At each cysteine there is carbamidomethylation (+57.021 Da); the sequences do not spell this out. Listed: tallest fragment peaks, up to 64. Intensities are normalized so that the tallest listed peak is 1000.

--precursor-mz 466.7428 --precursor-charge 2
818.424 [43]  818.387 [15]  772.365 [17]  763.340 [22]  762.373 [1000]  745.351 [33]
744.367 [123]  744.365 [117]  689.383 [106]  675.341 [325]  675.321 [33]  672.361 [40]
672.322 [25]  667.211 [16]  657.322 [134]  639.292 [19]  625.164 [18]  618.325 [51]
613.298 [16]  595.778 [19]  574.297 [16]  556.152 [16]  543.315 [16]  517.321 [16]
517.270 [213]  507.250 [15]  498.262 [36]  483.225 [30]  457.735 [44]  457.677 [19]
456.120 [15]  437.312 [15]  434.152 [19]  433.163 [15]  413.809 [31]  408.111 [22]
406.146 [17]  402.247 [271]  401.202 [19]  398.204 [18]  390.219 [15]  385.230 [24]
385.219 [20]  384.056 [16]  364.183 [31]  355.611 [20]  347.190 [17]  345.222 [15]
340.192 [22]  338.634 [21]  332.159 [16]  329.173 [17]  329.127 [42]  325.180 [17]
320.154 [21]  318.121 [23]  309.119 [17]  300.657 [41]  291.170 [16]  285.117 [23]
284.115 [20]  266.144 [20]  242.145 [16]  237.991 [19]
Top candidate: GISGTDGGLR, very high
Formula: C37H65N13O15
Monoisotopic mass: 931.4723 Da
Precursor mass error: -1.4 ppm
Bonds covered: 6 of 9
From protein: CHASE2 membrane receptor (CCNA_00635, A0A0H3C5X1)
Residues: 380-389
Protein's organism: Caulobacter vibrioides
Measured neutral mass: 931.471 Da
Ions assigned:
818.424 [43] [?]  818.387 [15] [?]  772.365 [17] [?]  763.340 [22] [?]  762.373 [1000] [y8]  745.351 [33] [y8-NH3]
744.367 [123] [?]  744.365 [117] [y8-H2O]  689.383 [106] [?]  675.341 [325] [y7]  675.321 [33] [?]  672.361 [40] [?]
672.322 [25] [?]  667.211 [16] [?]  657.322 [134] [y7-H2O]  639.292 [19] [?]  625.164 [18] [?]  618.325 [51] [y6]
613.298 [16] [?]  595.778 [19] [?]  574.297 [16] [?]  556.152 [16] [?]  543.315 [16] [?]  517.321 [16] [?]
517.270 [213] [y5]  507.250 [15] [?]  498.262 [36] [?]  483.225 [30] [?]  457.735 [44] [precursor-H2O++]  457.677 [19] [?]
456.120 [15] [?]  437.312 [15] [?]  434.152 [19] [?]  433.163 [15] [?]  413.809 [31] [?]  408.111 [22] [?]
406.146 [17] [?]  402.247 [271] [y4]  401.202 [19] [?]  398.204 [18] [b5-H2O]  390.219 [15] [?]  385.230 [24] [?]
385.219 [20] [y4-NH3]  384.056 [16] [?]  364.183 [31] [?]  355.611 [20] [?]  347.190 [17] [?]  345.222 [15] [y3]
340.192 [22] [?]  338.634 [21] [?]  332.159 [16] [?]  329.173 [17] [y7-H2O++]  329.127 [42] [?]  325.180 [17] [?]
320.154 [21] [?]  318.121 [23] [?]  309.119 [17] [?]  300.657 [41] [y6-H2O++]  291.170 [16] [?]  285.117 [23] [?]
284.115 [20] [?]  266.144 [20] [?]  242.145 [16] [?]  237.991 [19] [?]

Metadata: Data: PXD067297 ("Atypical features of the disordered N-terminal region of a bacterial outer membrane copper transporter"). Origin (species): Caulobacter vibrioides NA1000. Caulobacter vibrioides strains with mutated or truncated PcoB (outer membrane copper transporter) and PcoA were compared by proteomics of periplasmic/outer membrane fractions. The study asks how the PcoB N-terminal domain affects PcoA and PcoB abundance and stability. The sample: strain: NA1000; medium: PYE. The enzyme used for digestion was trypsin. The mass spectrometer used for acquisition was timsTOF Pro.